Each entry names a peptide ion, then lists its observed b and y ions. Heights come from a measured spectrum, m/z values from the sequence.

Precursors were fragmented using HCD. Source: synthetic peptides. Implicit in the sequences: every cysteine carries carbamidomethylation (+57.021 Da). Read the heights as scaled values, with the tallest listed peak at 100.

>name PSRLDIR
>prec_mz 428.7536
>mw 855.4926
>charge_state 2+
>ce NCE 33
# M/Z,height,annotation
175.12,13,y1
285.16,3,b5++
288.20,100,y2
341.19,4,b3
380.23,1,y6++
454.28,1,b4
516.31,2,y4
569.30,78,b5
682.39,3,b6

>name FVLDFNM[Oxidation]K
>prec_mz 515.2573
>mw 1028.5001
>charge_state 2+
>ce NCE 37
# M/Z,height,annotation
147.11,13,y1
247.14,100,b2
294.15,66,y2
408.19,47,y3
475.26,5,b4
555.26,66,y4
670.29,55,y5
783.37,66,y6
882.44,6,y7

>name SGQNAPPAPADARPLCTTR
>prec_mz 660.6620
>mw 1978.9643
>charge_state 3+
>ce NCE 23
# M/Z,height,annotation
273.12,3,b3
387.16,3,b4
458.20,21,b5
487.76,3,y8++
629.32,3,y11++
713.37,7,y13++
761.89,100,y14++
797.41,10,y15++
854.43,12,y16++

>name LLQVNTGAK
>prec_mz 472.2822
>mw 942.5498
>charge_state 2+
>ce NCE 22
# M/Z,height,annotation
147.11,2,y1
227.18,69,b2
275.17,3,y3
355.23,21,b3
359.20,42,y7++
376.22,3,y4
415.74,25,y8++
454.30,3,b4
490.26,16,y5
589.33,37,y6
717.39,100,y7
830.47,9,y8

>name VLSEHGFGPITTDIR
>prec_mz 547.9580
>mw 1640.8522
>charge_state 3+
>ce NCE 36
# M/Z,height,annotation
175.12,10,y1
213.16,7,b2
288.20,100,y2
403.23,7,y3
408.23,1,y7++
462.73,1,b9++
504.28,12,y4
566.29,2,b5
605.33,44,y5
607.32,10,y11++
623.31,3,b6
715.36,4,y13++
718.41,10,y6
770.38,3,b7
771.90,2,y14++
815.46,9,y7
827.40,24,b8
872.48,13,y8
1019.55,7,y9
1037.54,1,b10
1076.57,16,y10

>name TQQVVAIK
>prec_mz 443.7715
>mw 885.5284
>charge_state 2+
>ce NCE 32
# M/Z,height,annotation
147.11,60,y1
230.11,87,b2
260.20,34,y2
331.23,72,y3
358.17,17,b3
430.30,57,y4
457.24,7,b4
529.37,46,y5
556.31,2,b5
627.35,2,b6
657.43,100,y6
785.49,8,y7

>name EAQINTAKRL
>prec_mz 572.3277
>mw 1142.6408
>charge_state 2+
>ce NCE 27
# M/Z,height,annotation
132.10,12,y1
201.09,7,b2
288.20,14,y2
329.15,50,b3
408.26,11,y7++
416.30,9,y3
442.23,9,b4
472.29,51,y8++
487.34,18,y4
506.78,47,b9++
507.81,33,y9++
588.38,25,y5
702.43,100,y6
815.51,65,y7
943.57,20,y8

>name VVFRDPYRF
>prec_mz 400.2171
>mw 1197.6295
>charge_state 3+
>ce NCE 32
# M/Z,height,annotation
166.09,4,y1
199.14,6,b2
322.19,7,y2
427.22,68,y6++
485.25,3,y3
500.75,100,y7++
550.29,81,y8++
582.30,77,y4
697.33,9,y5

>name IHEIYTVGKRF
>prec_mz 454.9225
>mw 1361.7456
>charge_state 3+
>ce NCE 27
# M/Z,height,annotation
166.09,3,y1
251.15,34,b2
254.16,11,y4++
303.69,11,y5++
322.19,3,y2
354.21,8,y6++
379.20,5,b6++
380.19,21,b3
435.75,15,y7++
450.28,8,y3
492.29,11,y8++
493.28,18,b4
507.30,100,y4
556.81,70,y9++
606.37,36,y5
625.34,54,y10++
656.34,16,b5
707.42,20,y6
757.39,13,b6
870.48,13,y7
983.57,5,y8
1112.61,2,y9

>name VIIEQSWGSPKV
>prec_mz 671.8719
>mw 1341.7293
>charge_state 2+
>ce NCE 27
# M/Z,height,annotation
213.16,63,b2
246.18,3,y2
326.24,11,b3
343.23,22,y3
430.27,11,y4
444.73,2,y8++
455.29,5,b4
487.29,13,y5
509.25,1,y9++
565.80,13,y10++
583.34,2,b5
622.34,3,y11++
670.38,2,b6
673.37,11,y6
760.40,24,y7
888.46,31,y8
1017.50,57,y9
1130.58,100,y10
1243.67,6,y11

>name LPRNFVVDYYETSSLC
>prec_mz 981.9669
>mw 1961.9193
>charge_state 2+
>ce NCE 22
# M/Z,height,annotation
179.05,96,y1
292.13,100,y2
379.16,40,y3
466.20,40,y4
567.24,85,y5
628.36,16,b5
696.29,51,y6
698.85,23,b11++
727.42,48,b6
749.37,29,b12++
792.89,19,b13++
826.49,81,b7
836.40,56,b14++
859.35,52,y7
892.95,93,b15++
925.42,31,y15++
941.52,68,b8
1022.41,34,y8
1104.58,61,b9
1137.44,21,y9
1236.51,12,y10
1267.65,59,b10
1396.69,64,b11
1497.74,30,b12
1584.77,29,b13
1671.80,25,b14
1784.89,19,b15

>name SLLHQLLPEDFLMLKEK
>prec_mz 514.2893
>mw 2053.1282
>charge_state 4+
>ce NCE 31
# M/Z,height,annotation
147.11,5,y1
201.12,9,b2
276.16,8,y2
290.17,2,b5++
346.71,5,b6++
381.23,4,y6++
403.25,1,b7++
404.25,10,y3
417.22,24,y10+++
451.27,6,b4
454.77,5,y7++
512.28,5,y8++
517.33,12,y4
576.80,4,y9++
579.32,21,b5
580.98,2,y14+++
618.68,6,y15+++
625.33,100,y10++
648.37,24,y5
681.87,4,y11++
692.41,61,b6
761.46,11,y6
805.49,10,b7
908.53,8,y7
1023.55,19,y8
1152.60,10,y9
1249.65,2,y10